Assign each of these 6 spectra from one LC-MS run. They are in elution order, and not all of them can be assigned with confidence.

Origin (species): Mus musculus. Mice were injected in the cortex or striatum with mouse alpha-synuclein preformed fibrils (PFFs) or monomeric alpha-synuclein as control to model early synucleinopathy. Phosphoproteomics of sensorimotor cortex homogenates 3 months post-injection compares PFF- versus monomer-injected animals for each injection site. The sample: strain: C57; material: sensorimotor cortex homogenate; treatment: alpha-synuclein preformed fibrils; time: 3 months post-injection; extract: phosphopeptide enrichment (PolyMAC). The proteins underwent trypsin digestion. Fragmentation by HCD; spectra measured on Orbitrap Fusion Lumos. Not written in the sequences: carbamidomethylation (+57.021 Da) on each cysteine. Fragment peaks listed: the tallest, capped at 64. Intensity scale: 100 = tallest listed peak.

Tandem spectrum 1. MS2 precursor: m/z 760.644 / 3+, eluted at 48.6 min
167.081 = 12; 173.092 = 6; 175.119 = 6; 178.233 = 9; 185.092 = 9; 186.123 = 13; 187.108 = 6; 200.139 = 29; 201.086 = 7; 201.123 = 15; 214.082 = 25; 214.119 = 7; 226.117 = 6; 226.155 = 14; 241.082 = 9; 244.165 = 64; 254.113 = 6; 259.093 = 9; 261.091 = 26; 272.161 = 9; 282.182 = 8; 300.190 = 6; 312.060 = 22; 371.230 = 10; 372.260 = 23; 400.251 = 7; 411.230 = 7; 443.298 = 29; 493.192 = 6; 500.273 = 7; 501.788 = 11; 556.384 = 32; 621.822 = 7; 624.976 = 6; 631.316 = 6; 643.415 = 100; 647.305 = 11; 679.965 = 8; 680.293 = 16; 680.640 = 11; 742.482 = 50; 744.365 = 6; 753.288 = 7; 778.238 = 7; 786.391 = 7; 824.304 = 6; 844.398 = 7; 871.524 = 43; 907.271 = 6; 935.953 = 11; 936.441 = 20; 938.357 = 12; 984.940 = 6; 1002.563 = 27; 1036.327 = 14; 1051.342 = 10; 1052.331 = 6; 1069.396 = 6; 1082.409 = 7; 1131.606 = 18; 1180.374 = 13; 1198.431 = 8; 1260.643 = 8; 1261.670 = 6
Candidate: SGS[Phospho]PSDNS[Phospho]GAEEMEVSLAKPK
Estimated confidence: 80%
Close rivals: S[Phospho]GSPSDNS[Phospho]GAEEMEVSLAKPK (10%); SGS[Phospho]PS[Phospho]DNSGAEEMEVSLAKPK (5%)
The doubt is over which residue is modified.
Species: Mus musculus; Observed mass: 2278.910 Da
Fragment matches for the leading candidate:
167.081  PS-H2O internal
173.092  AE-CO internal
185.092  PS internal
187.108  VS internal
200.139  AK internal
201.086  AE internal
201.123  SL internal
214.082  b(3)-H3PO4+
226.155  y(2)-H2O+
241.082  EE-H2O internal
244.165  y(2)+
259.093  EE internal
261.091  EM internal
272.161  SLA internal
282.182  VSL-H2O internal
300.190  VSL internal
312.060  b(3)+
371.230  VSLA internal
372.260  y(3)+
443.298  y(4)+
501.788  y(9)++
556.384  y(5)+
621.822  y(11)-H2O++
643.415  y(6)+
742.482  y(7)+
786.391  y(15)-H3PO4++
871.524  y(8)+
935.953  y(18)-H3PO4++
984.940  y(18)++
1002.563  y(9)+
1051.342  b(11)-H3PO4+
1131.606  y(10)+
1180.374  b(12)-H3PO4+
1260.643  y(11)+

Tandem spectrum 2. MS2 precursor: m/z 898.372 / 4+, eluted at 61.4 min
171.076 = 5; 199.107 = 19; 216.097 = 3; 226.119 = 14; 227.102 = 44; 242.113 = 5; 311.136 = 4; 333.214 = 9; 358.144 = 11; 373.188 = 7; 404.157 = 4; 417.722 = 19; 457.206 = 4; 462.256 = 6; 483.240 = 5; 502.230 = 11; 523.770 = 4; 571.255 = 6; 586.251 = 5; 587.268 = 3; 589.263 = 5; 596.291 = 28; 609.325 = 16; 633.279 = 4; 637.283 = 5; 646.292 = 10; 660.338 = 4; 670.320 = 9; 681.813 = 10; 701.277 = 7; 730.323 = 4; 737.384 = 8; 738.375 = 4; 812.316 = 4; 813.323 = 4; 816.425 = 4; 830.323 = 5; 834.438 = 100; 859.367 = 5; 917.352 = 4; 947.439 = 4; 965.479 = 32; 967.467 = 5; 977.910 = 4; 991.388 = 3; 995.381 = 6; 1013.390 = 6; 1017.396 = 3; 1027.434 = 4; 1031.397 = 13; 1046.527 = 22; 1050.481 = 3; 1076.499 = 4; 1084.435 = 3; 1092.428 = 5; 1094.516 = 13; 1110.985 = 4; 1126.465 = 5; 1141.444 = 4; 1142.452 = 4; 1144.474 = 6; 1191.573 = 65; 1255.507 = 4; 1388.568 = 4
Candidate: GPSSQEDESGGLEDS[Phospho]PDRGACSTPEMPQFESVK
Estimated confidence: 75%
Close rivals: GPSSQEDESGGLEDSPDRGACS[Phospho]TPEMPQFESVK (10%); GPSSQEDESGGLEDSPDRGACST[Phospho]PEMPQFESVK (10%)
The doubt is over which residue is modified.
Species: Mus musculus; Observed mass: 3589.459 Da
Fragment matches for the leading candidate:
199.107  TP internal
216.097  SQ internal
226.119  PQ internal
227.102  PE internal
242.113  b(3)+
311.136  b(4)-H2O+
333.214  y(3)+
358.144  PEM internal
373.188  PQF internal
417.722  y(7)++
457.206  b(5)+
462.256  y(4)+
483.240  y(8)++
502.230  PQFE internal
586.251  b(6)+
589.263  PQFES internal
596.291  y(10)++
609.325  y(5)+
681.813  y(12)-NH3++
701.277  b(7)+
730.323  PEMPQF internal
737.384  y(6)+
812.316  b(8)-H2O+
816.425  y(7)-H2O+
830.323  b(8)+
834.438  y(7)+
917.352  b(9)+
965.479  y(8)+
1013.390  b(11)-H2O+
1017.396  b(20)-H2O++
1031.397  b(11)+
1076.499  y(9)-H2O+
1094.516  y(9)+
1126.465  b(12)-H2O+
1144.474  b(12)+
1191.573  y(10)+
1255.507  b(13)-H2O+

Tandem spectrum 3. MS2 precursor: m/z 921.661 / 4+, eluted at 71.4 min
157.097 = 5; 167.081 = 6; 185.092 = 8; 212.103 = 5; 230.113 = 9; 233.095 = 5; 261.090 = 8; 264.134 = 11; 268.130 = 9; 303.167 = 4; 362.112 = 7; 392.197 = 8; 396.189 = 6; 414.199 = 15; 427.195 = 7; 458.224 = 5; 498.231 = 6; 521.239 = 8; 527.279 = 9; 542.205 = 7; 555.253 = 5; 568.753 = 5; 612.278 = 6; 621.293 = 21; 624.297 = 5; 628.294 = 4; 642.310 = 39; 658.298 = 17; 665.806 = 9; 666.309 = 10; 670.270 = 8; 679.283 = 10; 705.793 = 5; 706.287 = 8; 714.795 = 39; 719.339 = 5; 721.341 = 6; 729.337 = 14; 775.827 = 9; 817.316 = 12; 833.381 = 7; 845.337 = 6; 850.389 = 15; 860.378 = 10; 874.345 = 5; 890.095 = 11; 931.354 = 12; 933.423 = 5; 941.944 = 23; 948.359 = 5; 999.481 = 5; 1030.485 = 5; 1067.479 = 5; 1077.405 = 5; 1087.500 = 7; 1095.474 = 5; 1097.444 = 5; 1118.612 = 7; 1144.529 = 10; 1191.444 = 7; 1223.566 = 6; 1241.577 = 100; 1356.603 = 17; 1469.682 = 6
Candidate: MEPPS[Phospho]PTQEGGPSQNALPSTQLDPGGGLMAHEGGMK
Estimated confidence: 80%
Close rivals: MEPPSPT[Phospho]QEGGPSQNALPSTQLDPGGGLMAHEGGMK (10%)
The doubt is over which residue is modified.
Observed mass: 3682.615 Da
Fragment matches for the leading candidate:
157.097  PS-CO internal
167.081  PS-H2O internal
185.092  PS internal
212.103  GGP internal
230.113  TQ internal
233.095  a(2)+
261.090  b(2)+
362.112  PPS[Phospho] internal
392.197  y(4)+
414.199  PSTQ internal
427.195  PSQN internal
458.224  TQLD internal
498.231  PSQNA internal
521.239  y(5)+
527.279  PSTQL internal
621.293  y(13)++
628.294  y(19)+++
642.310  PSTQLD internal
658.298  y(6)+
729.337  y(7)+
860.378  y(8)+
933.423  y(19)-NH3++
941.944  y(19)++
948.359  b(8)+
1030.485  y(10)+
1077.405  b(9)+
1087.500  y(11)+
1144.529  y(12)+
1191.444  b(11)+
1223.566  y(13)-H2O+
1241.577  y(13)+
1356.603  y(14)+
1469.682  y(15)+

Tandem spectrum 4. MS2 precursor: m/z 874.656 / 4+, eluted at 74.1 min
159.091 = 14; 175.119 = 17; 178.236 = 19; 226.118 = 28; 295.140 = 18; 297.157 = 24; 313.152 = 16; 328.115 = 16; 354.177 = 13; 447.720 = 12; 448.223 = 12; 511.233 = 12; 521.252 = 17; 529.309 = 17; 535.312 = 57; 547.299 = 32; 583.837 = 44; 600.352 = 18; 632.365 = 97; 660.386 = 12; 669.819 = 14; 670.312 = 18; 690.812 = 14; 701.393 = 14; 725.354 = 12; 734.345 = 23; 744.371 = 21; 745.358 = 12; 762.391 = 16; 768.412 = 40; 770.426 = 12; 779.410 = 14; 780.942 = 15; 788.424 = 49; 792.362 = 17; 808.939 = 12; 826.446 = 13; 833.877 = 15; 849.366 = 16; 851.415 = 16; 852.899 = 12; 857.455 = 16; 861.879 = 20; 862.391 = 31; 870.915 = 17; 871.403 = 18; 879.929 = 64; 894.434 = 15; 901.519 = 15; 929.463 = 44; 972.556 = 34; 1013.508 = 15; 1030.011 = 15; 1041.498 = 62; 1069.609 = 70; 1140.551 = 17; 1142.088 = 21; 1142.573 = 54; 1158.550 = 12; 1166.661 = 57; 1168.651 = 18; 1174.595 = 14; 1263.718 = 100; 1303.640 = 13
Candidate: FPVREDLS[Phospho]DVTDEDT[Phospho]GPAQPPPPSKLPGAFR
Estimated confidence: 65%
Close rivals: FPVREDLS[Phospho]DVT[Phospho]DEDTGPAQPPPPSKLPGAFR (20%)
The doubt is over which residue is modified.
Species: Mus musculus; Observed mass: 3494.595 Da
Fragment matches for the leading candidate:
175.119  y(1)+
226.118  QP internal
297.157  PAQ internal
354.177  GPAQ internal
521.252  b(9)-H3PO4++
535.312  y(10)++
547.299  y(5)+
583.837  y(11)++
632.365  y(12)++
660.386  y(6)+
670.312  b(11)++
744.371  b(6)+
808.939  y(16)++
857.455  b(7)+
972.556  y(9)+
1030.011  y(20)-H3PO4++
1041.498  b(9)-H3PO4+
1069.609  y(10)+
1140.551  b(10)-H3PO4+
1166.661  y(11)+
1263.718  y(12)+

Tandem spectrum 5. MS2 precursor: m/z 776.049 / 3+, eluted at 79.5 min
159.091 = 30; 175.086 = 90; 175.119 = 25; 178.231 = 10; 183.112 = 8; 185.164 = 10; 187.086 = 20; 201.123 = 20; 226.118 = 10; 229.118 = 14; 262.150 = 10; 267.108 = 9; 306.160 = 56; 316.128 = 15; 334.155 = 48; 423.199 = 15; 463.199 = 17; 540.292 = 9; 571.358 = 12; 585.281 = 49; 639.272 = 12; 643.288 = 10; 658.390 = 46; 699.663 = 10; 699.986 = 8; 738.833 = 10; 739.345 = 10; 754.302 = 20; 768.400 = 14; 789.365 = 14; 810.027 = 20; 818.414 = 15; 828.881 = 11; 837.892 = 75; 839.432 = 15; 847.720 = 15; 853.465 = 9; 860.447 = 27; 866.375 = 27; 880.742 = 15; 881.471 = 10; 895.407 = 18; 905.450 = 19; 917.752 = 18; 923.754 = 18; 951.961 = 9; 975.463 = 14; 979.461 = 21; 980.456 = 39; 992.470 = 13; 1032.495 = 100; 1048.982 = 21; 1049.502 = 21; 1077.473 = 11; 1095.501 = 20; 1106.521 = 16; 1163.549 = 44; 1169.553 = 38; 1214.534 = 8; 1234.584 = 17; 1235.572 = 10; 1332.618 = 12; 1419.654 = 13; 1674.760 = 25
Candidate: GRSGS[Phospho]IVELLAGGGSSCSPVLSR
Estimated confidence: 60%
Close rivals: GRS[Phospho]GSIVELLAGGGSSCSPVLSR (40%)
The doubt is over which residue is modified.
Species: Mus musculus; Observed mass: 2325.125 Da
Fragment matches for the leading candidate:
175.119  y(1)+
262.150  y(2)+
540.292  b(6)-H3PO4+
571.358  y(5)+
658.390  y(6)+
768.400  b(8)-H3PO4+
818.414  y(7)+
866.375  b(8)+
881.471  b(9)-H3PO4+
905.450  y(8)+
975.463  y(9)-NH3+
979.461  b(9)+
992.470  y(9)+
1049.502  y(10)+
1106.521  y(11)+
1163.549  y(12)+
1234.584  y(13)+
Another precursor seems to contribute: FWEVISDEHGIDPTGSYHGDSDLQLER/4 at m/z 776.36, with b(2)+ 334.155, b(3)+ 463.199, y(7)+ 860.447, y(9)+ 1032.495, y(10)+ 1169.553, y(11)+ 1332.618, y(12)+ 1419.654, y(15)+ 1674.760

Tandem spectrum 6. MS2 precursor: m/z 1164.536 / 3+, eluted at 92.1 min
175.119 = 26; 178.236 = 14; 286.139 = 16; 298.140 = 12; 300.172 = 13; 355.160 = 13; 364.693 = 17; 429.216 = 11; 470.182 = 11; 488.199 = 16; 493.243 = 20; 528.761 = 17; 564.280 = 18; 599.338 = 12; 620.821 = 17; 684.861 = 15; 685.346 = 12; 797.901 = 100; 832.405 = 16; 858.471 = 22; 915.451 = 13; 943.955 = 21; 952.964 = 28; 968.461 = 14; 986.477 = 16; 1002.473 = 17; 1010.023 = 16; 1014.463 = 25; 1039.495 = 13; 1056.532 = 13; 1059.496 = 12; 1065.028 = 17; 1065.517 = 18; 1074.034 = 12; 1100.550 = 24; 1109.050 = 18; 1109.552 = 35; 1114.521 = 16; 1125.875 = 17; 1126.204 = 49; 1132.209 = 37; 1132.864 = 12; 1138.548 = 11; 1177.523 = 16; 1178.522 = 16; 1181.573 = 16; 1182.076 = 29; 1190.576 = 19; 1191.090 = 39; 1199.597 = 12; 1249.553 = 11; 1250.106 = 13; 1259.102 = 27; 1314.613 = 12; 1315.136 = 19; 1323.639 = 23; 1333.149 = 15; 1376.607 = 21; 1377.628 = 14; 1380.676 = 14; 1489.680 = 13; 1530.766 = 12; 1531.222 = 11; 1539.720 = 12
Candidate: DSLGDFIEHYAQLGPSS[Phospho]PEQLAAGAEEGGGPRR
Estimated confidence: 95%
Modified residues: phosphorylation on S17; Matched intensity: 53%; Backbone bonds with an ion: 15 of 32; Species: Mus musculus; Observed mass: 3490.586 Da
Fragment matches:
175.119  y(1)+
286.139  LGD internal
298.140  b(3)-H2O+
300.172  y(6)++
355.160  b(4)-H2O+
364.693  y(7)++
429.216  y(8)++
470.182  b(5)-H2O+
488.199  b(5)+
493.243  y(10)++
528.761  y(11)++
564.280  y(12)++
599.338  y(6)+
620.821  y(13)++
684.861  y(14)++
797.901  y(16)++
832.405  y(17)-H3PO4++
952.964  y(20)-H3PO4++
968.461  y(10)-NH3+
1014.463  b(9)+
1039.495  y(11)-NH3+
1056.532  y(11)+
1109.050  y(23)-H3PO4++
1109.552  y(12)-H2O+
1177.523  b(10)+
1178.522  b(10)+ isotope
1190.576  y(24)-H3PO4++
1259.102  y(25)-H3PO4++
1323.639  y(26)-H3PO4++
1376.607  b(12)+
1489.680  b(13)+
1539.720  y(30)-H3PO4++